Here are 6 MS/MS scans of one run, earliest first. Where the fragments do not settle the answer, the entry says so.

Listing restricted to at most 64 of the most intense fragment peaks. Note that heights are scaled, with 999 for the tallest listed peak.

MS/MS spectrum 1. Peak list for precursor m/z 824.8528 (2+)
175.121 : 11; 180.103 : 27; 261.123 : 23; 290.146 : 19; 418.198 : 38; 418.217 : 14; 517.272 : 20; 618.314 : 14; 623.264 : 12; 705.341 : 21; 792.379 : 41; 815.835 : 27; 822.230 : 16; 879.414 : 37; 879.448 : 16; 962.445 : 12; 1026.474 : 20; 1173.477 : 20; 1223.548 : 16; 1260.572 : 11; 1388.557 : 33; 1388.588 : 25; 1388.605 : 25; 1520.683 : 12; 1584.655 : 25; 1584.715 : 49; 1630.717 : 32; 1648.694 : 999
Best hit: LM(ox)TNM(diox)MSSSTVQDR
P(correct): 0.45
Lower-ranked matches: LM(ox)TNMM(diox)SSSTVQDR (confidence 0.40)
These differ only in where the modification sits.
Precursor neutral mass: 1647.691 Da
Marked peaks, taking the likeliest candidate: 175.121 (y1), 261.123 (b2), 290.146 (y2), 418.198 (y3), 517.272 (y4), 618.314 (y5), 705.341 (y6), 792.379 (y7), 815.835 (prec-18^2+), 879.414 (y8), 1173.477 (y10), 1388.588 (y12), 1648.694 (prec)

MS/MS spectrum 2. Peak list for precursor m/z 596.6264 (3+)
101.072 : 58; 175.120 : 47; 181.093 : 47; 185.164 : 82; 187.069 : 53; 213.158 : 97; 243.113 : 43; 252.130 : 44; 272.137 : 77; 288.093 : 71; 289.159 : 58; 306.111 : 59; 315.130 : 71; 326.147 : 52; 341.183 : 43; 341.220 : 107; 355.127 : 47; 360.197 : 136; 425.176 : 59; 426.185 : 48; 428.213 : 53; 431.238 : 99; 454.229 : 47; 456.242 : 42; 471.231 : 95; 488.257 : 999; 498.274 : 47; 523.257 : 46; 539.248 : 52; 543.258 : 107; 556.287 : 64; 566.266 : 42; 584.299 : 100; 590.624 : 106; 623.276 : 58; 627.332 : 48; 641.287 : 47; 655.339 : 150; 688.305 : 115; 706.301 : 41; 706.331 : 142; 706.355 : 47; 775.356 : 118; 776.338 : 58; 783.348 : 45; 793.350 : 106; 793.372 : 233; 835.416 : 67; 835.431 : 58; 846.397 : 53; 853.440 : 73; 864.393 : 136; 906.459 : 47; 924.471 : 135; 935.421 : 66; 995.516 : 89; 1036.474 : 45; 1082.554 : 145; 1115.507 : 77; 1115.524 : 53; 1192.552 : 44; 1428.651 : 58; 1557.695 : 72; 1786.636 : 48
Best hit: LVQGGEAPTAASW(diox)GAANR
P(correct): 0.90
Mass error: -1.4 ppm
Share of listed intensity explained: 71%
Precursor neutral mass: 1786.857 Da
Order taken from the database: L1-V2, G4-E6
Marked peaks: 101.072 (immonium Q), 175.120 (y1), 185.164 (a2), 187.069 (internal-GE), 213.158 (b2), 272.137 (y2-17), 288.093 (internal-SW(diox)-18), 289.159 (y2), 306.111 (internal-SW(diox)), 315.130 (internal-GGEA), 341.183 (internal-APTA), 341.220 (b3), 360.197 (y3), 428.213 (internal-PTAAS), 431.238 (y4), 471.231 (y5-17), 488.257 (y5), 584.299 (b6), 590.624 (prec-18^3+), 655.339 (b7), 706.331 (y6), 775.356 (y7-18), 776.338 (y7-17), 793.350 (y7), 835.431 (b9-18), 846.397 (y8-18), 853.440 (b9), 864.393 (y8), 906.459 (b10-18), 924.471 (b10), 935.421 (y9), 995.516 (b11), 1036.474 (y10), 1082.554 (b12), 1115.524 (y11-18), 1428.651 (b15), 1557.695 (y16-18)

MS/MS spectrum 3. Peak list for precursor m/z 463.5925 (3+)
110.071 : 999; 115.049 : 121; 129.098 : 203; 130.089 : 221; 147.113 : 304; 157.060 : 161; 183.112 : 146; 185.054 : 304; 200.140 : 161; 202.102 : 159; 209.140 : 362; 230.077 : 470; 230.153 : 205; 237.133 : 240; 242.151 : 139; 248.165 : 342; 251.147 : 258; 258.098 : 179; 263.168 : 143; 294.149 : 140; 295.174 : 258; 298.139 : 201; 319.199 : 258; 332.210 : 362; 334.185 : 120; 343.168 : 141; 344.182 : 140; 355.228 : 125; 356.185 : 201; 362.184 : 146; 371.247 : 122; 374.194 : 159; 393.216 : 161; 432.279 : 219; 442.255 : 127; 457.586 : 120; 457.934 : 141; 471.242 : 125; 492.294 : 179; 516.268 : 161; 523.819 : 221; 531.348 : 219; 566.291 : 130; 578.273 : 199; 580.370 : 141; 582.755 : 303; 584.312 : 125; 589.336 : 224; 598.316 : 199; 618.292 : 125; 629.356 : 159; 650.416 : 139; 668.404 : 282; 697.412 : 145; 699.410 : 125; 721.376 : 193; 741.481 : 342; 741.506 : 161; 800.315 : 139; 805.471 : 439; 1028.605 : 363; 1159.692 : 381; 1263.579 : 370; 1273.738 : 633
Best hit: NN(deam)LQLHHVLATK
P(correct): 0.50
Lower-ranked matches: N(deam)NLQLHHVLATK (confidence 0.50)
These differ only in where the modification sits.
Precursor neutral mass: 1387.756 Da
Marked peaks, taking the likeliest candidate: 110.071 (immonium H), 130.089 (y1-17), 147.113 (y1), 209.140 (internal-HV-28), 230.077 (b2), 230.153 (y2-18), 237.133 (internal-HV), 242.151 (internal-LQ), 248.165 (y2), 251.147 (internal-LH), 319.199 (y3), 343.168 (b3), 374.194 (internal-HHV), 432.279 (y4), 457.586 (prec-18^3+), 457.934 (prec-17^3+), 492.294 (internal-LQLH), 516.268 (internal-QLHH), 523.819 (y9^2+), 531.348 (y5), 566.291 (b5-18), 580.370 (y10^2+), 584.312 (b5), 629.356 (y11-17^2+), 650.416 (y6-18), 668.404 (y6), 721.376 (b6), 805.471 (y7), 1028.605 (y9-18), 1159.692 (y10)

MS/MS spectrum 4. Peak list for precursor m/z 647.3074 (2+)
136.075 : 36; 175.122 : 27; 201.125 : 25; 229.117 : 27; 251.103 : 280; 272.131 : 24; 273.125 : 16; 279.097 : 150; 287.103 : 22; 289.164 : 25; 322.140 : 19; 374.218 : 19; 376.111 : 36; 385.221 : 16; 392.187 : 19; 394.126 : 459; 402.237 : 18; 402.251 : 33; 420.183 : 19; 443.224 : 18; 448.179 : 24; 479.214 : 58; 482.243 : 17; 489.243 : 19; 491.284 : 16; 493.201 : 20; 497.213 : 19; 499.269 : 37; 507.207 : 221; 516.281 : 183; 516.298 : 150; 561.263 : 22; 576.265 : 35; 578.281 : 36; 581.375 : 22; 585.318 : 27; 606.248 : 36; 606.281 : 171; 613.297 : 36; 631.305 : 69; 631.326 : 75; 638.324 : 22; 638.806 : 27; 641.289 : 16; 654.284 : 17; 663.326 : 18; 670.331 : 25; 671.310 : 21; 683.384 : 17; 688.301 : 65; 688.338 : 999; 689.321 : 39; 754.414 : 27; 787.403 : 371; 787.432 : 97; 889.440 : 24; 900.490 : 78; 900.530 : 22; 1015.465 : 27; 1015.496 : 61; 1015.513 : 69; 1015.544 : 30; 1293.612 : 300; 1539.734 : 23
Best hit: DYDLVGN(deam)NLGGR
P(correct): 0.95
Mass error: +0.4 ppm
Share of listed intensity explained: 77%
Precursor neutral mass: 1292.600 Da
Order taken from the database: D1-Y2
Marked peaks: 136.075 (immonium Y), 175.122 (y1), 201.125 (internal-DL-28), 229.117 (internal-DL), 251.103 (a2), 272.131 (y3-17), 279.097 (b2), 287.103 (internal-GN(deam)N), 289.164 (y3), 376.111 (b3-18), 385.221 (y4-17), 392.187 (internal-YDL), 394.126 (b3), 402.251 (y4), 479.214 (a4), 499.269 (y5-17), 507.207 (b4), 516.281 (y5), 578.281 (a5), 606.281 (b5), 631.305 (y6), 638.806 (prec-17^2+), 671.310 (y7-17), 688.338 (y7), 787.403 (y8), 900.490 (y9), 1015.513 (y10), 1293.612 (prec)

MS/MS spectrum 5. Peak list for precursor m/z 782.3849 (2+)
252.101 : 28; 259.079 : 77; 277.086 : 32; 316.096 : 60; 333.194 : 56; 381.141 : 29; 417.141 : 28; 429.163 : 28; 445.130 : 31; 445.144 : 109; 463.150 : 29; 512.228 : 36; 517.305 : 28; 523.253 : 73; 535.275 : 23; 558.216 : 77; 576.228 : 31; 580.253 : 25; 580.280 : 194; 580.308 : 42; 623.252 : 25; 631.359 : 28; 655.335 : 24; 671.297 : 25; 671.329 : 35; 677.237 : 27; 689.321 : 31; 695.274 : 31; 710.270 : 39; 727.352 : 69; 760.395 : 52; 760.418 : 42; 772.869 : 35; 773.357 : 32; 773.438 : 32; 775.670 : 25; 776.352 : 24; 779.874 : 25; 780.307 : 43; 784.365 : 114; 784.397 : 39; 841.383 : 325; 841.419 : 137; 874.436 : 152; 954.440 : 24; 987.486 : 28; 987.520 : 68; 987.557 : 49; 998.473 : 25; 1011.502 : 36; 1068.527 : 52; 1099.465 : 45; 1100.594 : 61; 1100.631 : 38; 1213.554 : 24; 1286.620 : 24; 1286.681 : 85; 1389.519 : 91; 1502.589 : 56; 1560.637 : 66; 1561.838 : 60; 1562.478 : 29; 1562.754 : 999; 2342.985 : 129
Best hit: EM(ox)GELLNENAIWK picked at isotope +1
P(correct): 0.99
Share of listed intensity explained: 49%
Precursor neutral mass: 1562.755 Da (M+1 peak)
Order taken from the database: E1-M2, G3-E4, A10-I11, W12-K13
Marked peaks: 259.079 (b2-18), 277.086 (b2), 316.096 (b3-18), 333.194 (y2), 445.144 (b4-18), 463.150 (b4), 512.228 (b5-64), 517.305 (y4), 558.216 (b5-18), 576.228 (b5), 631.359 (y5), 671.297 (b6-18), 689.321 (b6), 760.395 (y6), 772.869 (prec-18^2+), 773.357 (prec-17^2+), 874.436 (y7), 987.520 (y8), 1099.465 (b10-18), 1100.594 (y9), 1213.554 (b11-17), 1286.681 (y11), 1562.754 (prec)

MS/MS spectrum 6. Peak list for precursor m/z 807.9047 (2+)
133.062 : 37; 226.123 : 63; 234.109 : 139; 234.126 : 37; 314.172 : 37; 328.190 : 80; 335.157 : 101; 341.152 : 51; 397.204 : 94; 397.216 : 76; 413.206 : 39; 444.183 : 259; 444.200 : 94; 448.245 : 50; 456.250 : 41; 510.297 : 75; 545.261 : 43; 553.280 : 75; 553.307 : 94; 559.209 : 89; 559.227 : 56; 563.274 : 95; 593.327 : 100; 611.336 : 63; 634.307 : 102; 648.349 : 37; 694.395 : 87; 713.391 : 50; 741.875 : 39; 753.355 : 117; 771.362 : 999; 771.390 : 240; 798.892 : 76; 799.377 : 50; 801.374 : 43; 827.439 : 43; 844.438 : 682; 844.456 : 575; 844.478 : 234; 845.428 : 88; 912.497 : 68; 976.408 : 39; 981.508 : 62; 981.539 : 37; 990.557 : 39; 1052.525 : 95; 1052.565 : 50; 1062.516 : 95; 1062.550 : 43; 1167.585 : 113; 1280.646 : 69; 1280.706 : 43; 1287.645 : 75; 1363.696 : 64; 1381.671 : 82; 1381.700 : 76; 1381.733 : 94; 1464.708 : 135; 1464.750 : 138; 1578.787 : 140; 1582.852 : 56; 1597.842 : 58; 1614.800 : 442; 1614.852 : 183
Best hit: LVDPQW(diox)PLADLTTN
P(correct): 0.90
Mass error: +0.7 ppm
Share of listed intensity explained: 61%
Precursor neutral mass: 1613.795 Da
Order taken from the database: L1-D3, P4-Q5, P7-L8
Marked peaks: 133.062 (y1), 226.123 (internal-PQ), 234.109 (y2), 328.190 (b3), 335.157 (y3), 341.152 (internal-DPQ), 397.216 (internal-PLAD), 444.183 (internal-PQW(diox)), 448.245 (y4), 510.297 (internal-PLADL), 545.261 (y5-18), 553.307 (b5), 559.209 (internal-DPQW(diox)), 563.274 (y5), 611.336 (internal-PLADLT), 634.307 (y6), 753.355 (b6-18), 771.362 (b6), 798.892 (prec-18^2+), 799.377 (prec-17^2+), 827.439 (y8-17), 844.438 (y8), 845.428 (y8 M+1), 981.508 (b8), 1052.525 (b9), 1062.516 (y9), 1167.585 (b10), 1280.646 (b11), 1287.645 (y11), 1363.696 (b12-18), 1381.700 (b12), 1464.750 (b13-18), 1614.800 (prec)

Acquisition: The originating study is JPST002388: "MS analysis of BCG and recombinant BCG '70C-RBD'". Experimental condition: organism: Mycobacterium bovis BCG; medium: Sauton medium; extract: SDS-PAGE gel band, in-gel trypsin digest. Proteolysis: trypsin. Acquisition instrument: TripleTOF 5600.